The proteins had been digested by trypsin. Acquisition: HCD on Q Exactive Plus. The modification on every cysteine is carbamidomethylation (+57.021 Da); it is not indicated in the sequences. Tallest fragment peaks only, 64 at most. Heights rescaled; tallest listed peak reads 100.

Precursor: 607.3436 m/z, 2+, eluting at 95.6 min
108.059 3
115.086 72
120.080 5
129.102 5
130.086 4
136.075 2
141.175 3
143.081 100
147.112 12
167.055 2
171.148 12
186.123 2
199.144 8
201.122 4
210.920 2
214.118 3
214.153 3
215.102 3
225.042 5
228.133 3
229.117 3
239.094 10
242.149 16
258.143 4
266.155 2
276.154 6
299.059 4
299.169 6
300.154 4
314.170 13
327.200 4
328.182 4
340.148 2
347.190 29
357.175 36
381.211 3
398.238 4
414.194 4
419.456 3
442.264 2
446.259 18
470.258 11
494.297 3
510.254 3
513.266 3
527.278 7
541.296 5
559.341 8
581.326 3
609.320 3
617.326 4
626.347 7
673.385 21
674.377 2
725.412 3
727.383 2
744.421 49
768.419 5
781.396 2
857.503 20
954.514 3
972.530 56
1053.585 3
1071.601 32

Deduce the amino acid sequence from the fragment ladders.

Precursor at m/z 607.3436 and 2+, hence neutral mass 1212.673 Da.

y series (read from the C-terminus; start 19.018, water plus a proton):
y1 147.112: +128.094 = K
y2 276.154: +129.042 = E
y3 347.190: +71.036 = A
y4 446.259: +99.069 = V
y5 559.341: +113.082 = L/I
y6 673.385: +114.044 = N
y7 744.421: +71.036 = A
y8 857.503: +113.082 = L/I
y9 972.530: +115.027 = D
y10 1071.601: +99.071 = V
Between the last y ion and the whole peptide (MH+): 142.08 = possibly A + A

b series from the N-terminal end, starting value H+ (1.007):
b(n) 143.081: +142.074 = possibly A + A
b(n) 242.149: +99.068 = V
b(n) 357.175: +115.026 = D
b(n) 470.258: +113.083 = L/I
b(n) 541.296: +71.038 = A
b(n) 768.419: +227.123 = a mass that would fit A + R, or L/I + N, or Q + V

Result: <gap 142.074>VDLANLVAEK, incomplete where a mass is shown. Read L as L or I.

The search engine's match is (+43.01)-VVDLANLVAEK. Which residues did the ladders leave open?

142.074 Da is (+43.01)-V, whose residues add up to 142.074.
Calculated mass 1212.671 Da; observed 1212.673 Da.

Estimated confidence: high, 85%
Fragment ions: 115.086 is a(1) | 129.102 is y(1)-H2O | 130.086 is y(1)-NH3 | 143.081 is b(1) | 147.112 is y(1) | 201.122 is internal-DL-CO | 214.153 is a(2) | 215.102 is internal-VD | 228.133 is internal-NL | 229.117 is internal-DL | 242.149 is b(2) | 258.143 is y(2)-H2O | 276.154 is y(2) | 299.169 is internal-LAN | 300.154 is internal-DLA | 327.200 is internal-NLV | 347.190 is y(3) | 357.175 is b(3) | 398.238 is internal-ANLV | 414.194 is internal-DLAN | 442.264 is a(4) | 446.259 is y(4) | 470.258 is b(4) | 541.296 is b(5) | 559.341 is y(5) | 673.385 is y(6) | 744.421 is y(7) | 768.419 is b(7) | 857.503 is y(8) | 954.514 is y(9)-H2O | 972.530 is y(9) | 1053.585 is y(10)-H2O | 1071.601 is y(10)